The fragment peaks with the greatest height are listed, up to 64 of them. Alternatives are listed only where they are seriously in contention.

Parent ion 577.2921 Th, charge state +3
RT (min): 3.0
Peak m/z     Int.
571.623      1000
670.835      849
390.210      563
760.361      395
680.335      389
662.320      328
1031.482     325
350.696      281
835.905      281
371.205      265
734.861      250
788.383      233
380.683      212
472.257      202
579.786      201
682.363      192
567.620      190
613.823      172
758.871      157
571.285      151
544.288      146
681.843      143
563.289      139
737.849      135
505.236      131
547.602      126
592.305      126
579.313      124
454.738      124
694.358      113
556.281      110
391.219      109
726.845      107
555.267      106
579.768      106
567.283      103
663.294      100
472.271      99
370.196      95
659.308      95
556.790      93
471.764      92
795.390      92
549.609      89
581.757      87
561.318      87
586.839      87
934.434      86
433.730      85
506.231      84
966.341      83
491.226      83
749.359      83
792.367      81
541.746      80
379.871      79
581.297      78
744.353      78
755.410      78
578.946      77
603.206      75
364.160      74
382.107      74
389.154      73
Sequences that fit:
1. RVDTARPSSPSADQSR 99%
Elemental formula: C68H116N26O27; Calculated mass: 1728.8503 Da; Error: +2.4 ppm; Intensity explained: 51%; Neutral mass: 1728.854 Da; Order not fixed by the main ion series: R1-V2, A5-R6, P10-A12, S15-R16
What each peak is: 390.21 = y3 | 505.24 = y4 | 760.36 = y7 | 380.68 = y7++ | 934.43 = y9 | 1031.48 = y10 | 680.34 = y13++ | 737.85 = y14++ | 371.21 = b3 | 472.26 = b4 | 670.84 = b13++ | 734.86 = b14++ | 682.36 = b6-NH3 | 433.73 = b8-NH3++ | 662.32 = b13-NH3++ | 571.29 = prec-H2O+++ | 571.62 = prec-NH3+++

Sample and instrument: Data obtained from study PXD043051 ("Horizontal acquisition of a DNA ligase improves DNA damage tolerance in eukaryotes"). Sample origin: Adineta vaga. Sample conditions: material: whole animal soluble protein extract. Digestion enzyme: trypsin. Measurements were performed with timsTOF Pro as the instrument.